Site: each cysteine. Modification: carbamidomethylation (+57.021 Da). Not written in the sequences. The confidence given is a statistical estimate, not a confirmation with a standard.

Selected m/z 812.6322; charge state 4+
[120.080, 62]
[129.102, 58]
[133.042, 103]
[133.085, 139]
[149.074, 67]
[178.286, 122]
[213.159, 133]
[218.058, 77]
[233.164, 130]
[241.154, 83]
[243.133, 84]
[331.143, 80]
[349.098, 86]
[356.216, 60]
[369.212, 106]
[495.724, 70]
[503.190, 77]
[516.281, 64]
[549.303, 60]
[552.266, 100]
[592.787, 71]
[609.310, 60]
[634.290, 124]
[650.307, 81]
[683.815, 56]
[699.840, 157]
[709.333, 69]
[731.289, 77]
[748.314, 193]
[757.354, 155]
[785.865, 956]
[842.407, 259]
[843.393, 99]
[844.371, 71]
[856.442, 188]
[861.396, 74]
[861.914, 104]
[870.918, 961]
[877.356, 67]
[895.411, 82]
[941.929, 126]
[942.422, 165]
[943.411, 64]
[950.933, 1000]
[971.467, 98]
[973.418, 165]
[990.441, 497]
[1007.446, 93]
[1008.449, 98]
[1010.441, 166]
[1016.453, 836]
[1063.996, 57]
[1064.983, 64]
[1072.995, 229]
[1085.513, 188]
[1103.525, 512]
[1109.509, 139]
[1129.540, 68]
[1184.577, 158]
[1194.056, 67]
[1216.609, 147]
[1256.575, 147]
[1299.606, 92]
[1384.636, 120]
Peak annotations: 856.442 y6, 971.467 y7, 1085.513 y8, 1184.577 y9, 1299.606 y10, 650.307 y10++, 699.840 y11++, 757.354 y12++, 785.865 y13++, 842.407 y14++, 870.918 y15++, 950.933 y16++, 634.290 y16+++, 1016.453 y17++, 1072.995 y18++, 1129.540 y19++, 1194.056 y20++, 748.314 b6, 861.396 b7, 990.441 b8, 1103.525 b9, 1216.609 b10, 129.102 y1-H2O, 861.914 y15-H2O++, 941.929 y16-H2O++, 942.422 y16-NH3++, 1007.446 y17-H2O++, 1063.996 y18-H2O++, 731.289 b6-NH3, 843.393 b7-H2O, 844.371 b7-NH3, 973.418 b8-NH3, 233.164 a2, 218.058 int CG, 243.133 int EL, 331.143 int CGL, 349.098 int MCG, 356.216 int LEL, 120.080 immonium F, 133.042 immonium C(cam)
Call: IFDENELELLMCGLGDVDVNDWREHTK, probability 0.99
Elemental formula: C140H215N37O48S2; Monoisotopic mass: 3246.4962 Da; Error: +1.1 ppm; Matched intensity: 80%; From protein: E3 ubiquitin-protein ligase NEDD4 (NEDD4, P46934); Position in protein: 1186-1212; Observed mass: 3246.500 Da

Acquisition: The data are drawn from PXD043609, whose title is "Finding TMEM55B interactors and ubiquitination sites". Species sampled: Homo sapiens. The sample: strain: U2OS; material: cells; genotype: overexpression of TMEM55B-GFP; extract: GFP immunoprecipitation, gel bands. The proteins were cleaved with trypsin. Instrument = Orbitrap Fusion Lumos; fragmentation = HCD.